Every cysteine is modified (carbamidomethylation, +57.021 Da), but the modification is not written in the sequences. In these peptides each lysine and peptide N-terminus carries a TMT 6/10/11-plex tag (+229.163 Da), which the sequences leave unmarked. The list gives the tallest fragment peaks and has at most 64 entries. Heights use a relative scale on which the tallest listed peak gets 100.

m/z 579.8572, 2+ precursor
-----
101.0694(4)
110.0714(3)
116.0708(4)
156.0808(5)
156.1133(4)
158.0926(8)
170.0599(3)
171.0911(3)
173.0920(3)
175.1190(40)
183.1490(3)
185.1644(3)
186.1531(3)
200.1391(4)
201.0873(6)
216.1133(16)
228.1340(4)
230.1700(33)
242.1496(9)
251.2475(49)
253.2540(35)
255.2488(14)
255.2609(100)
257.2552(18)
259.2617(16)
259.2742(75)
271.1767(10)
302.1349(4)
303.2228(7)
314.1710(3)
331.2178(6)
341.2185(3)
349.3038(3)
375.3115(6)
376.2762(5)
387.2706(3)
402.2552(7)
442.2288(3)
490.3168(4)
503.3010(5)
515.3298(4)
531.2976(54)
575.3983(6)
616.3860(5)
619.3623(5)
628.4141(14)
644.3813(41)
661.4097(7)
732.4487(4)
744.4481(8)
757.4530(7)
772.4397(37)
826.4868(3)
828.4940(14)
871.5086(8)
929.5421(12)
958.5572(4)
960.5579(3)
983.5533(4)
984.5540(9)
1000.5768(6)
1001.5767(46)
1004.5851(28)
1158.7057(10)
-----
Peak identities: 101.0694: Imm-Q, 158.0926: y1-17, 175.1190: y1, 230.1700: whole tag, 271.1767: y2-17, 303.2228: a1, 314.1710: internal AEL, 331.2178: b1, 341.2185: internal LQV, 387.2706: y3, 402.2552: b2, 442.2288: internal AELQ, 503.3010: a3, 515.3298: y4, 531.2976: b3, 616.3860: a4, 628.4141: y5, 644.3813: b4, 744.4481: a5, 757.4530: y6, 772.4397: b5, 828.4940: y7, 871.5086: b6, 1158.7057: precursor
Candidates:
1. TAELQVLR: secure, 99%
Elemental formula: C48[13C]4H92N13[15N]O15
Calculated monoisotopic mass: 1157.6971 Da
Mass error: +2.4 ppm
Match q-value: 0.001
Protein's organism: Mytilus galloprovincialis
Stretches of unproven order: none

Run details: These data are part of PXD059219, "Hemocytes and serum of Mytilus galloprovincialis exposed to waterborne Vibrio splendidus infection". Biological source: Mytilus galloprovincialis. Mediterranean mussels were challenged with waterborne Vibrio splendidus for 24 hours and hemolymph proteomes were compared with unchallenged controls. Hemocytes and serum were analysed separately, each as a TMT 10-plex of 5 control and 5 infected pools, fractionated into 8 high-pH fractions. Sample conditions: run type: fraction series; material: hemocytes; tmt mix: 5 control and 5 Vibrio splendidus infected pools; fraction: high pH fraction 4. Digest: trypsin. Recorded on LTQ Orbitrap Elite.